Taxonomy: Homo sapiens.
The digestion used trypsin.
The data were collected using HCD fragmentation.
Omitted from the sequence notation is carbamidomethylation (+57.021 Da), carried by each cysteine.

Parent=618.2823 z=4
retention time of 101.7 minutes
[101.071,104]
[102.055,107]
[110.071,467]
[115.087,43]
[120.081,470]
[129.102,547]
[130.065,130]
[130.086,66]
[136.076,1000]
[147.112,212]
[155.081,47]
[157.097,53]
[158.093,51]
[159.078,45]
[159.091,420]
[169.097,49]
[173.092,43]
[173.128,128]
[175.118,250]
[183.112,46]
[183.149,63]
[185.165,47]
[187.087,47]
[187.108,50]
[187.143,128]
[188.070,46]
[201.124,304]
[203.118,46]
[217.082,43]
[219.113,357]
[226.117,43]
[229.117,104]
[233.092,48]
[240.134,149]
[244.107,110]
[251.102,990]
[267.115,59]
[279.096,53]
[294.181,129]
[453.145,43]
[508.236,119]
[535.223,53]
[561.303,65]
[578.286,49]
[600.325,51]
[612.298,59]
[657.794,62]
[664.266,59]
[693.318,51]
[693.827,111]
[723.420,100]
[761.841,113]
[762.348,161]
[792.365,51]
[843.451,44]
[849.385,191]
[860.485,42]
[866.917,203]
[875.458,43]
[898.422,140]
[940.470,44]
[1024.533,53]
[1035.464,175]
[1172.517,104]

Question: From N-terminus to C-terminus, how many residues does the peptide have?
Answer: Length: 21 residues.

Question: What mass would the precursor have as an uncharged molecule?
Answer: The expression (m/z − 1.00728) × 4 evaluates to 2469.100 Da.

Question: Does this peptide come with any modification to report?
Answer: Modifications to report: none.

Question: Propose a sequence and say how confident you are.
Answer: DYDGWTPLHAAAHWGKEEACR
Probability: 99%

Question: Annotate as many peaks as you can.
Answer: y(1) +R (175.118), y(4) +EAC (535.223), y(5) +E (664.266), y(6) +K (792.365), y(7) +G (849.385), y(8) +W (1035.464), y(9) +H (1172.517), y(11)^2 +AA (657.794), y(12)^2 +A (693.318), y(13)^2 +H (761.841), y(13)^3 (508.236), y(15)^2 +PL (866.917), y(15)^3 (578.286), b(2) +DY (279.096), y(1)-NH3 (158.093), a(2) (251.102), internal GW (244.107), immonium E (102.055), immonium H (110.071), immonium Y (136.076), immonium W (159.091), y(13)^2+i (762.348)

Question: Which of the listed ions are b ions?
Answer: b2.

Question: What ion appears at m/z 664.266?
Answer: The signal at m/z 664.266 corresponds to y(5), namely the last 5 residues (EEACR), charge 1+.